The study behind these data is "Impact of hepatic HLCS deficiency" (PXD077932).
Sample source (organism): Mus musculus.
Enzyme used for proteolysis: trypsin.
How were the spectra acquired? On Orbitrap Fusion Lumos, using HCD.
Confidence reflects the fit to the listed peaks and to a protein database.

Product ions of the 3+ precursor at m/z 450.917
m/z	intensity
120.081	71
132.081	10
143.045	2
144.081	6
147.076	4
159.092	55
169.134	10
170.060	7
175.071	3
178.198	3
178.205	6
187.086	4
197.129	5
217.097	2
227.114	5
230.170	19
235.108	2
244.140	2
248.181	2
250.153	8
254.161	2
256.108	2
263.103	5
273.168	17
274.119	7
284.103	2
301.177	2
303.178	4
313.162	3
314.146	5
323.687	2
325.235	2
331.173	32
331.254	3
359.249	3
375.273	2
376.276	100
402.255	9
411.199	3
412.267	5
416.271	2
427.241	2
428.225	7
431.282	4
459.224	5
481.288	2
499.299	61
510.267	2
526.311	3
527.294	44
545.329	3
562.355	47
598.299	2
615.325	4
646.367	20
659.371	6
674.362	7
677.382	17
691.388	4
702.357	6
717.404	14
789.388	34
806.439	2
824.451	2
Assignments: 376.276 [y1], 562.355 [y2], 677.382 [y3], 824.451 [y4], 175.071 [b2], 331.173 [b3], 428.225 [b4], 527.294 [b5], 674.362 [b6], 789.388 [b7], 359.249 [y1-NH3], 545.329 [y2-NH3], 273.168 [y2-NH3²⁺], 659.371 [y3-H2O], 806.439 [y4-H2O], 313.162 [b3-H2O], 314.146 [b3-NH3], 411.199 [b4-NH3], 510.267 [b5-NH3], 147.076 [a2], 303.178 [a3], 499.299 [a5], 646.367 [a6], 169.134 [PV-CO internal], 197.129 [PV internal], 235.108 [FD-CO internal], 244.140 [SR internal], 254.161 [RP internal], 263.103 [FD internal], 459.224 [PVFD internal], 120.081 [imm. F], 159.092 [imm. W], 230.170 [tag ion]
Call: SSRPVFDWK[TMT6plex] 99%
PTMs: a TMT 6/10/11-plex tag on K9
Calculated mass: 1349.7295 Da
Protein: Glutaryl-CoA dehydrogenase, mitochondrial (Gcdh, Q60759)
Protein's organism: Mus musculus
Neutral mass: 1349.729 Da